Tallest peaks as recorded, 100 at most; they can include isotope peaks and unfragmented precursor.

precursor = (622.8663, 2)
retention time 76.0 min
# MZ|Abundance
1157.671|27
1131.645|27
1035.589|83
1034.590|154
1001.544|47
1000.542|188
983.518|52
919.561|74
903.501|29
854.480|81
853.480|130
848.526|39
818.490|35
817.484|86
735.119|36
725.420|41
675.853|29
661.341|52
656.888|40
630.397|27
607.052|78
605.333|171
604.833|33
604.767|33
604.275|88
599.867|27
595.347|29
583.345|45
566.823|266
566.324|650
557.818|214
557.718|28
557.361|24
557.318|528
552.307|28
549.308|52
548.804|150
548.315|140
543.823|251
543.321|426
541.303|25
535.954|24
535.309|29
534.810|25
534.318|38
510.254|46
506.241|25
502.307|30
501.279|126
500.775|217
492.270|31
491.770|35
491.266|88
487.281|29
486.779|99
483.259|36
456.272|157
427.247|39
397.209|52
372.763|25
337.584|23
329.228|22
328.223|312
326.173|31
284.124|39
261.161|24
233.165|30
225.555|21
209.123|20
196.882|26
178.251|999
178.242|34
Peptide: IPDASKLQFIL
Estimated probability: 0.99
Elemental formula: C59H97N13O16 | Calculated mass: 1243.7176 Da | Cleavages seen: 8 of 10 | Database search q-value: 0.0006 | From protein: Dynactin subunit 3 (DCTN3, O75935) | Position in protein: 78-88 | Taxon: Homo sapiens | Order taken from the database: S5-L7
Labelled peaks: 848.53 [y7] | 919.56 [y8] | 1034.59 [y9] | 1131.65 [y10] | 566.32 [y10(2+)] | 326.17 [b3] | 397.21 [b4] | 725.42 [b7] | 853.48 [b8] | 427.25 [b8(2+)] | 1000.54 [b9] | 500.78 [b9(2+)] | 557.32 [b10(2+)] | 502.31 [y4-H2O] | 983.52 [b9-NH3] | 548.32 [b10-H2O(2+)] | 548.80 [b10-NH3(2+)] | 233.17 [internal-FI-CO] | 261.16 [internal-FI] | 284.12 [internal-PDA] | 501.28 [b9(2+)+i] | 549.31 [b10-NH3(2+)+i] | 557.82 [b10(2+)+i] | 566.82 [y10(2+)+i] | 854.48 [b8+i] | 1001.54 [b9+i] | 1035.59 [y9+i]

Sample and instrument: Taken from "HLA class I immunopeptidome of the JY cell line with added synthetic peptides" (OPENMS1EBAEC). Sampled organism(s): Homo sapiens. No protease digestion was performed before the peptides were measured. MS2 fragmentation method: CID.